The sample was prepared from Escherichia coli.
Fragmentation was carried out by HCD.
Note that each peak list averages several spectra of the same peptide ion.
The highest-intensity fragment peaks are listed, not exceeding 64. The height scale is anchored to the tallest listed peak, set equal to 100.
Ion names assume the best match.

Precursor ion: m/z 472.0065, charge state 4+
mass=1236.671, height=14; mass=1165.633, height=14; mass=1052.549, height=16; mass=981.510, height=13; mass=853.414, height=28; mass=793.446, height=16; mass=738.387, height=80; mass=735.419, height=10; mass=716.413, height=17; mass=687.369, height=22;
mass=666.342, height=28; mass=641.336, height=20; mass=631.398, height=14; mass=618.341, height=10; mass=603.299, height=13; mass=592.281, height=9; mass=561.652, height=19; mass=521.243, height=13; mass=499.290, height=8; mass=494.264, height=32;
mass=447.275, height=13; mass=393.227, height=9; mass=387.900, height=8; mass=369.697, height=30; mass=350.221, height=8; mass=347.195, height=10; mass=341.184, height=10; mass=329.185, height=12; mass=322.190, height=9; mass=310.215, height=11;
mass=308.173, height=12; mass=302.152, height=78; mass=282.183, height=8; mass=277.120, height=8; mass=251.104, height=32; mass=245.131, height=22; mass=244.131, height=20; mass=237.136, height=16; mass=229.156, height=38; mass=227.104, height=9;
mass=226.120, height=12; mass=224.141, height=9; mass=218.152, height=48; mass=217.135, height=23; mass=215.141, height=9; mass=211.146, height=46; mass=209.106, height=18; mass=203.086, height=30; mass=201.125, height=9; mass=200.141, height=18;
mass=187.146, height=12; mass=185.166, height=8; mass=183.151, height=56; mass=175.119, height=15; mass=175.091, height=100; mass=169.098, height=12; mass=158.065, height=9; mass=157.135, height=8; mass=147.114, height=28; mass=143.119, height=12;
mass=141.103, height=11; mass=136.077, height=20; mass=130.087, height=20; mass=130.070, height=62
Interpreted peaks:
- 130.087: y1-17
- 141.103: AP-28 internal
- 147.114: y1
- 169.098: AP internal
- 175.091: a2
- 183.151: PL-28 internal
- 200.141: y2-18
- 201.125: y2-17
- 203.086: b2
- 209.106: HA internal
- 211.146: PL internal
- 217.135: PF-28 internal
- 218.152: y2
- 237.136: VH internal
- 244.131: KD internal
- 245.131: PF internal
- 277.120: FE internal
- 282.183: APL internal
- 308.173: VHA internal
- 310.215: PLV internal
- 322.190: HAL internal
- 329.185: y3-18
- 341.184: KDP internal
- 347.195: y3
- 350.221: LVH internal
- 369.697: y6^2
- 393.227: HALA internal
- 447.275: PLVH internal
- 494.264: y4
- 521.243: PFFE internal
- 561.652: y15^3
- 592.281: PFFEA internal
- 631.398: PLVHAL internal
- 641.336: y5
- 687.369: y12^2
- 738.387: y6
- 793.446: y14^2
- 853.414: y7
- 981.510: y8
- 1052.549: y9
- 1165.633: y10
- 1236.671: y11
Peptide: MAPLVHALAKDPFFEAK
Probability: 0.99
Next best: n/a
Molecular formula: C89H137N21O22S
Share of listed intensity explained: 68%
Protein: UDP-N-acetylglucosamine 2-epimerase (wecB, P27828)
Location: 16-32
Species: Escherichia coli
Order not fixed by the main ion series: M1-A2, L4-V5